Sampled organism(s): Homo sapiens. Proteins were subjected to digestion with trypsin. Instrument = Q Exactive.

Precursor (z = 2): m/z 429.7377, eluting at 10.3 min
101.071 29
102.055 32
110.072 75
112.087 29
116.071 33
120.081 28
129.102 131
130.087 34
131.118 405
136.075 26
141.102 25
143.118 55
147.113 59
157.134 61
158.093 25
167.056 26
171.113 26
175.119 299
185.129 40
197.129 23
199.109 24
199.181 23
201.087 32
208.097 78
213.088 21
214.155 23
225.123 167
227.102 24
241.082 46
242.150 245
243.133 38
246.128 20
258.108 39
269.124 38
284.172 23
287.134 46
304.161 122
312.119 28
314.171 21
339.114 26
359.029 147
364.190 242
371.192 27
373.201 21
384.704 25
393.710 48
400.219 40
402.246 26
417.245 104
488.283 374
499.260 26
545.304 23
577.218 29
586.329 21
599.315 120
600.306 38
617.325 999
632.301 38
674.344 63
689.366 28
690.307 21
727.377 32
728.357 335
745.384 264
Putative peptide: LQEALER
Posterior probability: 90%
Other possibilities: nothing close
Elemental formula: C36H63N11O13
Calculated monoisotopic mass: 857.4607 Da
Precursor error: +0.2 ppm
Intensity explained: 67%
Cleavages seen: 6 of 6
Order not fixed by the main ion series: none
Matched peaks:
  175.119 y1
  304.161 y2
  417.245 y3
  488.283 y4
  617.325 y5
  745.384 y6
  242.150 b2
  371.192 b3
  158.093 y1-NH3
  287.134 y2-NH3
  400.219 y3-NH3
  599.315 y5-H2O
  727.377 y6-H2O
  728.357 y6-NH3
  364.190 y6-H2O++
  225.123 b2-NH3
  214.155 a2
  157.134 int AL-CO
  185.129 int AL
  201.087 int EA
  243.133 int LE
  258.108 int QE
  314.171 int EAL
  101.071 immonium Q
  102.055 immonium E
  112.087 immonium R-NH3